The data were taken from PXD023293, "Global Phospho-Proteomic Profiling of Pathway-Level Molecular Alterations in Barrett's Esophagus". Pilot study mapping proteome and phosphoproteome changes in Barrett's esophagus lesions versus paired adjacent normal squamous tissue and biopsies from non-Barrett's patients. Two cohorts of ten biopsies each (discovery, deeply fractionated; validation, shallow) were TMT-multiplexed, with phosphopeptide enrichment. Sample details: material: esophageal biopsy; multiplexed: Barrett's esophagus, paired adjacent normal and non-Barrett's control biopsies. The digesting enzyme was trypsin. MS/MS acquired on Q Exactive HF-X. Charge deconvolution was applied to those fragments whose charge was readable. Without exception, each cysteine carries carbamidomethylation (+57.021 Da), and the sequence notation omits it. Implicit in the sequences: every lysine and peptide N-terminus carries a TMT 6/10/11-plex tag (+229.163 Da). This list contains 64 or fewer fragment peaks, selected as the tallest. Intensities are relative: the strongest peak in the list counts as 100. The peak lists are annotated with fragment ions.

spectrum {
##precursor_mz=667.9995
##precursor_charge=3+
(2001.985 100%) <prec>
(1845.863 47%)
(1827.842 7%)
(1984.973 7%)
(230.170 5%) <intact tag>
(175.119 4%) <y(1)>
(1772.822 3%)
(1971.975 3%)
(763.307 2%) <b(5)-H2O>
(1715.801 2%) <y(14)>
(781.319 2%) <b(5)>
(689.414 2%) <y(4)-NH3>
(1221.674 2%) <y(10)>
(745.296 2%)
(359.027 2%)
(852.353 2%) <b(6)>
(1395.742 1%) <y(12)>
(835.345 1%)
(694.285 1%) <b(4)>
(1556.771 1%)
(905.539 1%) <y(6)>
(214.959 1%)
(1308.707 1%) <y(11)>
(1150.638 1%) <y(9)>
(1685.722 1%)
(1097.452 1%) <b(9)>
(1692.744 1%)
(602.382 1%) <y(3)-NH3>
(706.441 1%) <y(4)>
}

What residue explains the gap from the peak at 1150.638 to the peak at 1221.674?
A difference of 71.036 is observed; it matches alanine (A), residue mass 71.037.

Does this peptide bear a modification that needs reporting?
No.

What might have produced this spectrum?
GCCSSASSAAQSSKR
Probability: 99%

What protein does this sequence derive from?
Choline transporter-like protein 1 (SLC44A1, Q8WWI5), residues 2 to 16.

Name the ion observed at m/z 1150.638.
The ion observed at m/z 1150.638 is y(9). It represents the last 9 residues (SSAAQSSKR), charge 1+.